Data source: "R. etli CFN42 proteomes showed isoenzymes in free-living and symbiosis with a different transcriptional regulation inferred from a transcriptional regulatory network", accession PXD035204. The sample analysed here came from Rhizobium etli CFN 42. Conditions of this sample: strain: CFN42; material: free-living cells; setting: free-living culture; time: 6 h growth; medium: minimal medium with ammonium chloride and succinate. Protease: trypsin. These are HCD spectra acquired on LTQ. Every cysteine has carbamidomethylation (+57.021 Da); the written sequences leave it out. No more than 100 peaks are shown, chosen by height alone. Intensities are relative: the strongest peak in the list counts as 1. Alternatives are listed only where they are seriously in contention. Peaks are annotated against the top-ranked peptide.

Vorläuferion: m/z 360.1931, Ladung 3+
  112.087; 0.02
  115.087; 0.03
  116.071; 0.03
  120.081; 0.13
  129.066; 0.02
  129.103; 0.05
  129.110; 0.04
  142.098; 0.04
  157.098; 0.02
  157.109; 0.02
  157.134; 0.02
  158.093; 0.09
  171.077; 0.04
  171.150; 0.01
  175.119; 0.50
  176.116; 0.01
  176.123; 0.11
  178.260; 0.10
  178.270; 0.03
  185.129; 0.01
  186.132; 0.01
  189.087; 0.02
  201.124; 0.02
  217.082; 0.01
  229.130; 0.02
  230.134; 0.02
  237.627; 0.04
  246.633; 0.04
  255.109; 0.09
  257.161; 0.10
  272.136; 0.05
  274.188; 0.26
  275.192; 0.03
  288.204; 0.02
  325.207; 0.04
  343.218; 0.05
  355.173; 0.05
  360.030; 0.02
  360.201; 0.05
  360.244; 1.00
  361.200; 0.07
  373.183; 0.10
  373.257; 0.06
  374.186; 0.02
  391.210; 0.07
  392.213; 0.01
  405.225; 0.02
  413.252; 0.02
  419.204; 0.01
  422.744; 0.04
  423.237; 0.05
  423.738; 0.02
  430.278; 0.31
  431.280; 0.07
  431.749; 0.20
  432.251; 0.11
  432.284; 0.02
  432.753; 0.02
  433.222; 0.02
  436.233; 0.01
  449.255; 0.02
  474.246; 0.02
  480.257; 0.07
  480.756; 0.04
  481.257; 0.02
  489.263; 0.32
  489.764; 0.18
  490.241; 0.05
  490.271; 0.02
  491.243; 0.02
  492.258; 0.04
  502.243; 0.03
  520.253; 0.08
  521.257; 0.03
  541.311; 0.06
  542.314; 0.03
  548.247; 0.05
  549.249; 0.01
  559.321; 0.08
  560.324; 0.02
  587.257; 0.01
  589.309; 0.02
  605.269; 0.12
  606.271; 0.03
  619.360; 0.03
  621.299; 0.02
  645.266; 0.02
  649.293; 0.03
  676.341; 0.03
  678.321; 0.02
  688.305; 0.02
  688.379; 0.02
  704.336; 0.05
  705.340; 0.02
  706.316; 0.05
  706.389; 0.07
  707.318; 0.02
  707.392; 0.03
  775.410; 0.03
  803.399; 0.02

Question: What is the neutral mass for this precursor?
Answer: With 1.00728 as the proton mass, (m/z − 1.00728) × 3 = 1077.557 Da.

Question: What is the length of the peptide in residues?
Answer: It has 9 residues.

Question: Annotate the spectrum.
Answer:
175.119	y1+ +R
274.188	y2+ +V
373.257	y3+ +V
430.278	y4+ +G
559.321	y5+ +E
706.389	y6+ +F
431.749	y7++ +R
489.263	y8++ +D
217.082	b2+ +TD
373.183	b3+ +R
520.253	b4+ +F
649.293	b5+ +E
706.316	b6+ +G
157.109	y1-H2O+
158.093	y1-NH3+
257.161	y2-NH3+
413.252	y4-NH3+
541.311	y5-H2O+
688.379	y6-H2O+
422.744	y7-H2O++
423.237	y7-NH3++
480.257	y8-H2O++
355.173	b3-H2O+
502.243	b4-H2O+
688.305	b6-H2O+
189.087	a2+
492.258	a4+
621.299	a5+
678.321	a6+
129.103	GV-CO internal
157.098	GV internal
272.136	DR internal
419.204	DRF internal
433.222	RFE internal
490.241	RFEG internal
548.247	DRFE internal
112.087	immonium R-NH3
120.081	immonium F
176.123	y1+ isotope
275.192	y2+ isotope
374.186	b3+ isotope
423.738	y7-NH3++ isotope
431.280	y4+ isotope
432.251	y7++ isotope
432.284	y4+ 2nd isotope
432.753	y7++ 2nd isotope
480.756	y8-H2O++ isotope
481.257	y8-H2O++ 2nd isotope
489.764	y8++ isotope
491.243	RFEG internal isotope
521.257	b4+ isotope
542.314	y5-H2O+ isotope
549.249	DRFE internal isotope
560.324	y5+ isotope
707.318	b6+ isotope
707.392	y6+ isotope

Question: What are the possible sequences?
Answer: TDRFEGVVR
Certainty: near certain
Runners-up: nothing close

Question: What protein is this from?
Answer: Probable alcohol dehydrogenase protein (RHE_CH02474, Q2K7D5), residues 219 to 227.